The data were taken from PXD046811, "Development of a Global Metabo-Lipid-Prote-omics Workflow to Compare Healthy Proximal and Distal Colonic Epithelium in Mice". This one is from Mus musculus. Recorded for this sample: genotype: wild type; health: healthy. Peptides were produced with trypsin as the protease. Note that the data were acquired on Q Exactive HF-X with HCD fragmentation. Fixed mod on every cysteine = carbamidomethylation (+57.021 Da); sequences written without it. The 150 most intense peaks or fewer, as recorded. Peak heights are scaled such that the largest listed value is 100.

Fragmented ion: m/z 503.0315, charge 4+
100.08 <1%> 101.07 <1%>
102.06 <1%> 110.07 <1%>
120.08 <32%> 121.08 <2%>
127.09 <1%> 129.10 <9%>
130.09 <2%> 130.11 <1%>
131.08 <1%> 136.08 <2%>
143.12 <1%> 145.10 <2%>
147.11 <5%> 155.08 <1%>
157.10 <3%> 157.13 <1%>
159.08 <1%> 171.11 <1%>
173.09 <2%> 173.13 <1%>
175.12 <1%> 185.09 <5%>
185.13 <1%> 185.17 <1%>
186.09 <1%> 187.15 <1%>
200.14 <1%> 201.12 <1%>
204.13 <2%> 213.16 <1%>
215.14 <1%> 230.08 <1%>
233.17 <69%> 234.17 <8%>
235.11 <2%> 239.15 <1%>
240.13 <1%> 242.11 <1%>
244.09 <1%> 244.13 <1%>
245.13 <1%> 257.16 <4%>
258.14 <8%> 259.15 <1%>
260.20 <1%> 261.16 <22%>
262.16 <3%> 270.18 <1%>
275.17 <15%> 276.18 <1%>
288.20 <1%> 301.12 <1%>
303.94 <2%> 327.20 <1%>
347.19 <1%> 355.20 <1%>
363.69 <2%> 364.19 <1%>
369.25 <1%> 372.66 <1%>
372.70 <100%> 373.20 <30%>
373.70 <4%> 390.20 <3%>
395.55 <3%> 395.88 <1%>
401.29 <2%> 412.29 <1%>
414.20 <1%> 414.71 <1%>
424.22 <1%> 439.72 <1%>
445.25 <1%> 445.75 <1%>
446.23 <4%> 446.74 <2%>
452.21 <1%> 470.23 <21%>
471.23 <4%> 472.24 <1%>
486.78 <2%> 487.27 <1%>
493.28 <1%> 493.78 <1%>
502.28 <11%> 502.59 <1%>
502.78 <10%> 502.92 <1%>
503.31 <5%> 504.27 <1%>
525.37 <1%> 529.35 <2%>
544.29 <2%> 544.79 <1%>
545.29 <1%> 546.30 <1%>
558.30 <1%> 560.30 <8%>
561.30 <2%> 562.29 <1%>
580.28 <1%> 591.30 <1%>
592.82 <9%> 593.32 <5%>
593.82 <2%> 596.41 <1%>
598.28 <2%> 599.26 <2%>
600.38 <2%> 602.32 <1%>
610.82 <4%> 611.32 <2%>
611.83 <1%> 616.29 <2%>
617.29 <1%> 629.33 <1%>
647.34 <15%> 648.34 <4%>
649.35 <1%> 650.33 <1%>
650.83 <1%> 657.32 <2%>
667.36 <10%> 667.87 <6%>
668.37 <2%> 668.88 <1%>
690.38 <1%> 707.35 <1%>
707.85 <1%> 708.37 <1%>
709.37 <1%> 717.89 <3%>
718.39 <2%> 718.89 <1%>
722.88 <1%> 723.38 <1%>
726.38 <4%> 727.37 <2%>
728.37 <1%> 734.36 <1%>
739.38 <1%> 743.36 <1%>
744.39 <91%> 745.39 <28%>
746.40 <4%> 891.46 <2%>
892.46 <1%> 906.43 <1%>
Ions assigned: 147.11 is y(1), 347.19 is y(3), 486.78 is y(9)^2, 544.29 is y(10)^2, 592.82 is y(11)^2, 395.55 is y(11)^3, 650.33 is y(12)^2, 707.35 is y(13)^2, 200.14 is b(2), 412.29 is b(4), 525.37 is b(5), 596.41 is b(6), 129.10 is y(1)-18, 130.09 is y(1)-17, 258.14 is y(2)-18, 734.36 is y(14)-17^2, 102.06 is immonium E, 130.11 is y(1)-18 M+1, 259.15 is y(2)-18 M+1, 395.88 is y(11)^3 M+1, 544.79 is y(10)^2 M+1, 545.29 is y(10)^2 M+2, 593.32 is y(11)^2 M+1, 593.82 is y(11)^2 M+2, 650.83 is y(12)^2 M+1, 707.85 is y(13)^2 M+1
Proposed sequence: AKIVLANDPDADRLAVAEK
Reliability: probable
Next best: none
Molecular formula: C87H149N25O29 | Bond coverage: 10 of 18 | Species: Mus musculus | Stretches of unproven order: A1-K2, I3-V4, A11-V16, A17-E18
Probably mixed in: ATIERDGYAQILR, charge 3, m/z 502.61; its peaks: 173.09 is b(2), 175.12 is y(1), 288.20 is y(2), 401.29 is y(3), 600.38 is y(5), 743.36 is b(7), 906.43 is b(8)